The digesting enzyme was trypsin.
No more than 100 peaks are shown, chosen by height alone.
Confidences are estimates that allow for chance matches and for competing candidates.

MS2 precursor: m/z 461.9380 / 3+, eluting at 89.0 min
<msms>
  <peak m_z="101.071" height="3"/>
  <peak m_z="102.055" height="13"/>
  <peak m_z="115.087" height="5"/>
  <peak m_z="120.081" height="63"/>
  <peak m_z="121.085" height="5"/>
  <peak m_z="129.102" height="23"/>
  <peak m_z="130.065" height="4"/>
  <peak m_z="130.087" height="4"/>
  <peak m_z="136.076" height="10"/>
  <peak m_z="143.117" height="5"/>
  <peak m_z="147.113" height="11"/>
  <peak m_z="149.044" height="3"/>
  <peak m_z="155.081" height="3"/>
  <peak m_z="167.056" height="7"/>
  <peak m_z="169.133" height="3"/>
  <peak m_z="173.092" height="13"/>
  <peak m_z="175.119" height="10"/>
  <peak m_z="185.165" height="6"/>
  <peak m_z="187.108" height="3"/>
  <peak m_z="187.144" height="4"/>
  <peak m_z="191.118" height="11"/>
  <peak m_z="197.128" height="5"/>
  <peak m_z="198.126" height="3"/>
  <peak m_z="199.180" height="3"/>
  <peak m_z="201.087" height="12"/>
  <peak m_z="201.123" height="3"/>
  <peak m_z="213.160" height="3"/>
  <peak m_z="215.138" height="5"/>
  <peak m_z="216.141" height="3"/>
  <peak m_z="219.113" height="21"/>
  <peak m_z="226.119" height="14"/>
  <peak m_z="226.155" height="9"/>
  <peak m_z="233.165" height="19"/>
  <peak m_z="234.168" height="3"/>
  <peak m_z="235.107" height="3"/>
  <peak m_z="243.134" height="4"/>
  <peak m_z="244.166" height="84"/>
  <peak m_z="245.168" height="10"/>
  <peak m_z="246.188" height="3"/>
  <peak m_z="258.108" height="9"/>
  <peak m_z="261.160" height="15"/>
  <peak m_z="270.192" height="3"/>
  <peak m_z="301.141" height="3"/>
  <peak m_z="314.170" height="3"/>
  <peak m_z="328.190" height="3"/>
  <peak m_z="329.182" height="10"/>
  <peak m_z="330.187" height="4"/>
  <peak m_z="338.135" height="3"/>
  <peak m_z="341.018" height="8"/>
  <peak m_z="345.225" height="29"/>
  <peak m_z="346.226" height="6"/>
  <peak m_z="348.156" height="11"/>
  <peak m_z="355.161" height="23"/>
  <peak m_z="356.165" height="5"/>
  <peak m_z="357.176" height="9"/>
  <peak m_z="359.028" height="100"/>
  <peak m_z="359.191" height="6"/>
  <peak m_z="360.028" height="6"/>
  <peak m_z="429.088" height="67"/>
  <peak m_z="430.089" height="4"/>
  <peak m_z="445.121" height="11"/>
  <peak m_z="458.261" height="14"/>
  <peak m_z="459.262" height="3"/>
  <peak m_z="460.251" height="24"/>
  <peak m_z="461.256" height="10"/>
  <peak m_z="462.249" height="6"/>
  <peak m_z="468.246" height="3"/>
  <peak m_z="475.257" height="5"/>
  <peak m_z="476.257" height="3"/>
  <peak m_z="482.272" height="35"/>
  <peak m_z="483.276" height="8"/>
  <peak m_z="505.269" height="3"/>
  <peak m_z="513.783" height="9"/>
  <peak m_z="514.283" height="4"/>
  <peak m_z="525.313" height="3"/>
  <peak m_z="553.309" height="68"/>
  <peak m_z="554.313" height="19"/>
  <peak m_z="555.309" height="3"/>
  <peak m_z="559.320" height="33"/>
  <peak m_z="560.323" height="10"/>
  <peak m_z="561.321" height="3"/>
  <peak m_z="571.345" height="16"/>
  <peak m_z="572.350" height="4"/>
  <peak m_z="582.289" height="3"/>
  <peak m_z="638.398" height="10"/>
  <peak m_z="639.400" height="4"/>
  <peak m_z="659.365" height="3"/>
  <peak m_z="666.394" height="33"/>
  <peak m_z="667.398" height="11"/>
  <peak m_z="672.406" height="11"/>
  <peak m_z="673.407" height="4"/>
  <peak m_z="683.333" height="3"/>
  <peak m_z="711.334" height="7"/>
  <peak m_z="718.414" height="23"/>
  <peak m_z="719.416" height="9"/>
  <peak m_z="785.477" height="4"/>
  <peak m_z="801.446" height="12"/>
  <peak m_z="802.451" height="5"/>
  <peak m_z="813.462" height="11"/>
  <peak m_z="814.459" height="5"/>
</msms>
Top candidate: RLPDAIFIVDPK
Confidence in the match: 50%
Other possibilities: RIPDAIFIVDPK (50%)
Measured neutral mass: 1382.792 Da
Ion assignments, assuming the first:
* 120.081 = Imm-F
* 121.085 = Imm-F isotope
* 129.102 = y1-H2O
* 130.087 = y1-NH3
* 147.113 = y1
* 175.119 = b3-H2O 2+
* 226.155 = y2-H2O
* 244.166 = y2
* 245.168 = y2 isotope
* 270.192 = b2
* 359.191 = y3
* 458.261 = y4
* 459.262 = y4 isotope
* 475.257 = int(FIVD)
* 476.257 = int(FIVD) isotope
* 482.272 = b4
* 483.276 = b4 isotope
* 525.313 = a5
* 553.309 = b5
* 554.313 = b5 isotope
* 571.345 = y5
* 572.350 = y5 isotope
* 638.398 = a6
* 639.400 = a6 isotope
* 666.394 = b6
* 667.398 = b6 isotope
* 718.414 = y6
* 719.416 = y6 isotope
* 813.462 = b7
* 814.459 = b7 isotope